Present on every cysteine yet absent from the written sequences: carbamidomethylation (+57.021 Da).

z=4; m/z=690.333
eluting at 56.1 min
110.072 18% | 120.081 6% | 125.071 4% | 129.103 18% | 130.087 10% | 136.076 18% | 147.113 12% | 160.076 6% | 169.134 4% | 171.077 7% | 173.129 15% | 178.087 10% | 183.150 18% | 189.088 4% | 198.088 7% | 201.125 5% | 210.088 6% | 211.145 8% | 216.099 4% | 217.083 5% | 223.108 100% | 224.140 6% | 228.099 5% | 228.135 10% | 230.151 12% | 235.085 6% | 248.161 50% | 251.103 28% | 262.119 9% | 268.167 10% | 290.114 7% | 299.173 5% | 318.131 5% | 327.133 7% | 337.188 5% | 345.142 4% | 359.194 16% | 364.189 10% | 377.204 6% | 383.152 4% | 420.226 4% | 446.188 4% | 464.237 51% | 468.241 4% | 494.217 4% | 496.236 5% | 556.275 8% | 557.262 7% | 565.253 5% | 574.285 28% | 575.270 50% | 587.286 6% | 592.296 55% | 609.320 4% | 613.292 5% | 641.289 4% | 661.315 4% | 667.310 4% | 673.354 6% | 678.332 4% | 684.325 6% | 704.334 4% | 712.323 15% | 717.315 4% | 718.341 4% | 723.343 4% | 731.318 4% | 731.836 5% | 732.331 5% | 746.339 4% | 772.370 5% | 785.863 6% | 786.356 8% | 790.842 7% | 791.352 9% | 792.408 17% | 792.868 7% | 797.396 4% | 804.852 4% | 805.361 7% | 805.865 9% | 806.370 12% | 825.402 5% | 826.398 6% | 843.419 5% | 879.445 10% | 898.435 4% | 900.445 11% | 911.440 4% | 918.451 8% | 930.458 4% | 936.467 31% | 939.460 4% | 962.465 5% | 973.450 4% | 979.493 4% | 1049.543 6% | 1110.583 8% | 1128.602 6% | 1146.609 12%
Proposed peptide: (ac)-SYLMNHLAGQNHGFPLGSTVQSETK
Certainty: 90%
Mods: acetylation on the N-terminus; Formula: C120H184N34O39S; Calculated mass: 2757.3181 Da; Intensity explained: 55%; Cleavages seen: 10 of 24; From protein: Guanylate-binding protein 6 (GBP6, Q6ZN66); Residues: 52-76; Protein's organism: Homo sapiens; Measured neutral mass: 2757.303 Da; Order taken from the database: S1-F14, T19-V20
Ion assignments: 110.07: immonium H | 120.08: immonium F | 129.10: y1-H2O+ | 130.09: y1-NH3+ | 136.08: immonium Y | 147.11: y1+ | 171.08: int(ST-H2O) | 173.13: int(TV-CO) | 183.15: int(PL-CO) | 189.09: int(ST) | 198.09: int(QS-H2O) | 201.13: int(TV) | 211.15: int(PL) | 216.10: int(QS) | 217.08: int(SE) | 228.14: int(VQ) | 230.15: y2-H2O+ | 248.16: y2+ | 268.17: int(PLG) | 318.13: int(SET) | 327.13: int(QSE-H2O) | 345.14: int(QSE) | 359.19: y3-H2O+ | 377.20: y3+ | 383.15: int(MNH) | 446.19: int(QSET) | 464.24: y4+ | 496.24: int(LMNH) | 574.29: y5-H2O+ | 575.27: y5-NH3+ | 592.30: y5+ | 673.35: y6-H2O+ | 792.41: y7+ | 879.45: y8+ | 918.45: y9-H2O+ | 936.47: y9+ | 1049.54: y10+ | 1128.60: y11-H2O+ | 1146.61: y11+

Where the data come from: The sample was prepared from Homo sapiens. Proteins were proteolysed with trypsin. Ions fragmented via HCD.